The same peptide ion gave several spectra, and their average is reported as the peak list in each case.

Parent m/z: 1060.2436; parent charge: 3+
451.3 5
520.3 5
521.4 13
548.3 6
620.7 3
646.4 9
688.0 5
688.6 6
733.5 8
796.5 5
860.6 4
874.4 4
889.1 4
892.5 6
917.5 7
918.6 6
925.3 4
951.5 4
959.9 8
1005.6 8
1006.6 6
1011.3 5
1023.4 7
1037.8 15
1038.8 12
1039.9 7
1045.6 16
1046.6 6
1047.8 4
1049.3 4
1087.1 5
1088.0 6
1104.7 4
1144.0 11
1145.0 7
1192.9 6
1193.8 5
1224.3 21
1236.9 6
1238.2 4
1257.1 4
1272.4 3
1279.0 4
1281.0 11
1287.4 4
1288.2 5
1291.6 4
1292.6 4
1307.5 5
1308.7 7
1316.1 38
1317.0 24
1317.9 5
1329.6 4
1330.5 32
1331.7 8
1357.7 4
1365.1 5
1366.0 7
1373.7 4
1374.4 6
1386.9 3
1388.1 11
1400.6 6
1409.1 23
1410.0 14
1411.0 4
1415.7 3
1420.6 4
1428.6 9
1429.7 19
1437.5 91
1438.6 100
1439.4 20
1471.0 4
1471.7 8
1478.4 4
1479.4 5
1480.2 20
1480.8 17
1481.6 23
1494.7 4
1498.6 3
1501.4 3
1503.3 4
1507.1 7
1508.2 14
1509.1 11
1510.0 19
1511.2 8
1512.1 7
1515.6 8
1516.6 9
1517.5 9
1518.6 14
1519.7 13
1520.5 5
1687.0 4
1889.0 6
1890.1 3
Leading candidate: [+304.2054]-GWGTSVIVGVAASGQ[+0.9840]EISTRPFQLVTGR
Match probability: 65%
Other possibilities: [+304.2054]-GWGTSVIVGVAASGQEISTRPFQ[+0.9840]LVTGR (35%)
The doubt is over which residue is modified.
Protein match: Alcohol dehydrogenase class-3 (ADH2, Q96533)
Location: 288-315
Taxon: Arabidopsis thaliana
Matched peaks (first sequence):
520.3,a2
548.3,b2
889.1,y16^2
892.5,b6
917.5,y8
1005.6,b7
1006.6,b7 isotope
1037.8,y20^2
1104.7,b8
1144.0,y22^2
1316.1,y26^2
1357.7,y12-NH3
1374.4,b24^2
1409.1,y27^2

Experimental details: Taxonomy: Arabidopsis thaliana. MS/MS fragmentation: CID. Expect fragment mass errors of up to 0.5 m/z.